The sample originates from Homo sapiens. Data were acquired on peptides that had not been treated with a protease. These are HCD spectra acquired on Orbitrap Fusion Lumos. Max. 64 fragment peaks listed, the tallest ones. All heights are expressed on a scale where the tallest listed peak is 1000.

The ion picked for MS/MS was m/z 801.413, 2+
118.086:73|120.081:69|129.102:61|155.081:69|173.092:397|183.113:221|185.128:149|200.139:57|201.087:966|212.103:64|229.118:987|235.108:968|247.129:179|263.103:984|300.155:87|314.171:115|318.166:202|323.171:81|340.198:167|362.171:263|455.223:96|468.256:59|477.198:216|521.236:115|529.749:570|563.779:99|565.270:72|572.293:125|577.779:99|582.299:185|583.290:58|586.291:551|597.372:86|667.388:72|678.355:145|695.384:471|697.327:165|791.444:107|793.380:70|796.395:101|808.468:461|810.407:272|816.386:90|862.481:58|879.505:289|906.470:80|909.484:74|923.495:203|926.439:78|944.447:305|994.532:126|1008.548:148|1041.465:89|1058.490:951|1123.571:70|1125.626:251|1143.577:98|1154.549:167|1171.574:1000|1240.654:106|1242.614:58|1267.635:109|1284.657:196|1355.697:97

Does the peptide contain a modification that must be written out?
Modifications to report: none.

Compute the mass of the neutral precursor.
Using (m/z − 1.00728) × 2, the mass is 1600.811 Da.

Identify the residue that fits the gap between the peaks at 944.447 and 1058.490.
The two peaks differ by 114.043; this matches asparagine (N), residue mass 114.043.

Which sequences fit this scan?
DFVDPNKQNLIAEV
Match confidence: 99%
Alternative assignments: none

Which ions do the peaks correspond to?
118.086: y1
120.081: immonium F
173.092: int AE-28
185.128: int IA
201.087: int AE
212.103: int PN
229.118: y2-18
235.108: a2
247.129: y2
263.103: b2
300.155: y3-18
314.171: int IAE
318.166: y3
340.198: int PNK
362.171: b3
455.223: int DPNK
468.256: int PNKQ
477.198: b4
521.236: b9-17^2
529.749: b9^2
577.779: b10-17^2
582.299: int PNKQN
586.291: b10^2
678.355: b12^2
695.384: int PNKQNL
816.386: b7
926.439: b8-18
944.447: b8
1041.465: b9-17
1058.490: b9
1125.626: y10
1143.577: a10
1154.549: b10-17
1171.574: b10
1240.654: y11
1267.635: b11-17
1284.657: b11
1355.697: b12

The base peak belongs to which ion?
m/z: 1171.574 | Ion: b10 | Description: the first 10 residues (DFVDPNKQNL), charge 1+

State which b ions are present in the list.
b2, b3, b4, b7, b8, b9, b10, b11 and b12.